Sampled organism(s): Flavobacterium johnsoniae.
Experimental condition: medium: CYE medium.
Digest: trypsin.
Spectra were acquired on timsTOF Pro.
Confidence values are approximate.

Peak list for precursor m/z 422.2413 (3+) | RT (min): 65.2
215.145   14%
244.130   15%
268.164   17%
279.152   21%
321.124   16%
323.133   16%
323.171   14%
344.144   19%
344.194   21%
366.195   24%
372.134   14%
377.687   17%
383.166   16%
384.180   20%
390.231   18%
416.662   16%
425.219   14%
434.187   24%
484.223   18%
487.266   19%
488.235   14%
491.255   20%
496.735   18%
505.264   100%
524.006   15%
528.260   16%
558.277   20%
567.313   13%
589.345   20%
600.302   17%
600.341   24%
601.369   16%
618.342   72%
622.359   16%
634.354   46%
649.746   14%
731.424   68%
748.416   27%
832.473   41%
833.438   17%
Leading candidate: ATLFTLIDDKK
Reliability: 99%
Could also be: none close
Molecular formula: C58H97N13O18 | Error: -4.2 ppm | Share of listed intensity explained: 39% | Bonds covered: 5 of 10 | From protein: Glutaminyl-tRNA synthetase (Fjoh_1741, A5FJ48) | Position in protein: 96-106 | Observed mass: 1263.702 Da
Fragment assignments:
215.145   14% = none
244.130   15% = y(4)-H2O++
268.164   17% = b(3)-H2O
279.152   21% = none
321.124   16% = none
323.133   16% = none
323.171   14% = none
344.144   19% = internal IDD
344.194   21% = none
366.195   24% = none
372.134   14% = none
377.687   17% = none
383.166   16% = none
384.180   20% = none
390.231   18% = y(3)
416.662   16% = none
425.219   14% = none
434.187   24% = none
484.223   18% = none
487.266   19% = none
488.235   14% = y(4)-NH3
491.255   20% = none
496.735   18% = none
505.264   100% = y(4)
524.006   15% = none
528.260   16% = none
558.277   20% = none
567.313   13% = none
589.345   20% = none
600.302   17% = none
600.341   24% = none
601.369   16% = none
618.342   72% = y(5)
622.359   16% = none
634.354   46% = none
649.746   14% = none
731.424   68% = y(6)
748.416   27% = none
832.473   41% = y(7)
833.438   17% = none